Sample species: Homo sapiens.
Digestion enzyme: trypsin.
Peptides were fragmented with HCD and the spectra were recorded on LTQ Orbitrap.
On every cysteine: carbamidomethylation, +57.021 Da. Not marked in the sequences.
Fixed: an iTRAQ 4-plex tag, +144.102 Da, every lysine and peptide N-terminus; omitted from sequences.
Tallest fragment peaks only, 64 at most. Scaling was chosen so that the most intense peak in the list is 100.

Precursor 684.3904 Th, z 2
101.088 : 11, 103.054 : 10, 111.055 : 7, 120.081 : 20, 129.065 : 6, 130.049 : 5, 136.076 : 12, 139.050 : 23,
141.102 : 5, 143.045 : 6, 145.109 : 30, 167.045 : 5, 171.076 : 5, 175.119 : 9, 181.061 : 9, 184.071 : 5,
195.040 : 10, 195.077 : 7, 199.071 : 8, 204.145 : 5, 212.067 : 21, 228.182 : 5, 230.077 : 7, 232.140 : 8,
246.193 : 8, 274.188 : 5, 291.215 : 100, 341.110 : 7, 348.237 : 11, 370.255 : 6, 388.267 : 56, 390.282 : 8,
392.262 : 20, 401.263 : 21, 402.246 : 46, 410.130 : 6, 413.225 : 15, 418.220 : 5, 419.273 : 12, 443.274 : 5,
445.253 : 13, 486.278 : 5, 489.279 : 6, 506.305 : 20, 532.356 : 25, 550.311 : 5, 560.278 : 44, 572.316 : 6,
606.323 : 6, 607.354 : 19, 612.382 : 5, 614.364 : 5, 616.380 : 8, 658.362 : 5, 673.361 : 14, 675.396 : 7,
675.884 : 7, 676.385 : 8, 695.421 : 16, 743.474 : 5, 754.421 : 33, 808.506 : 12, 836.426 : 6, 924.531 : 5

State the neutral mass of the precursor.
The expression (m/z − 1.00728) × 2 evaluates to 1366.766 Da.

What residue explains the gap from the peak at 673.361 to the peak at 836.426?
Spacing 163.065 -> tyrosine (Y), residue mass 163.063.

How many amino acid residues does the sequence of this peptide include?
Residues: 9.

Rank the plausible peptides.
1) SVNDLYIQK (secure)

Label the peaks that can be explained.
291.215 y1; 419.273 y2; 532.356 y3; 695.421 y4; 808.506 y5; 232.140 b1; 445.253 b3; 560.278 b4; 673.361 b5; 836.426 b6; 274.188 y1-17; 401.263 y2-18; 402.246 y2-17; 204.145 a1; 675.884 prec-17(2+); 136.076 imm(Y); 145.109 whole tag; 676.385 prec-17(2+)+i

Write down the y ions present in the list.
y1, y2, y3, y4 and y5.

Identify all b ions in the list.
b1, b3, b4, b5 and b6.

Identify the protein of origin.
Heparin cofactor 2 (SERPIND1, P05546), residues 220 to 228.